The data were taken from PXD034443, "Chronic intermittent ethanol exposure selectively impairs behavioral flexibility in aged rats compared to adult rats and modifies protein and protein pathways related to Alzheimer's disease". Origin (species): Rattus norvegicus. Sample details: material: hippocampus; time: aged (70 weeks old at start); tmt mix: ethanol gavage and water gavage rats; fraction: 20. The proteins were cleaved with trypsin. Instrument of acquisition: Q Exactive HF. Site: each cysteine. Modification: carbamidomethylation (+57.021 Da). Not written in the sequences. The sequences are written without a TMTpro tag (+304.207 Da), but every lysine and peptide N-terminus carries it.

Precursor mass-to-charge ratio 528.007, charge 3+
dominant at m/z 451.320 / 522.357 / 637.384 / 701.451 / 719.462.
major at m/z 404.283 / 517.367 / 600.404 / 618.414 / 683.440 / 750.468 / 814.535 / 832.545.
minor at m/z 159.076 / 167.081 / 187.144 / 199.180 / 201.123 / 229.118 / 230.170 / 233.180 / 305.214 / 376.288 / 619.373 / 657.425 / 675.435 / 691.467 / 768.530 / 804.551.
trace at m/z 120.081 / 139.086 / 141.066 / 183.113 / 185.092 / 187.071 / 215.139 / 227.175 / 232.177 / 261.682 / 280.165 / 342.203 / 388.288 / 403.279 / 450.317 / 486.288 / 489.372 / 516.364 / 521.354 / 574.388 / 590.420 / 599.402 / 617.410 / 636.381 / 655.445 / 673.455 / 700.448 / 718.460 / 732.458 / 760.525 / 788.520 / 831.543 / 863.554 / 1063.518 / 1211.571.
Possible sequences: {"VLTTLLDAK": "very strong, 99%"}
Modifications: only the fixed ones | Molecular formula: C60[13C]14H130N12[15N]4O20 | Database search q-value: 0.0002 | Species: Rattus norvegicus | Neutral mass: 1580.999 Da | Order not shown by the fragments: none
Fragment annotation: 159.076 = int DA-CO, 187.071 = int DA, 187.144 = int LT-CO, 199.180 = int LL-CO, 201.123 = int LD-CO, 215.139 = int LT, 227.175 = int LL, 229.118 = int LD, 261.682 = y2^2+, 305.214 = cleaved tag, 342.203 = int LLD, 376.288 = a1, 404.283 = b1, 451.320 = y1, 489.372 = a2, 517.367 = b2, 522.357 = y2, 590.420 = a3, 600.404 = b3-H2O, 618.414 = b3, 619.373 = y3-H2O, 637.384 = y3, 691.467 = a4, 701.451 = b4-H2O, 719.462 = b4, 732.458 = y4-H2O, 750.468 = y4, 804.551 = a5, 814.535 = b5-H2O, 832.545 = b5, 863.554 = y5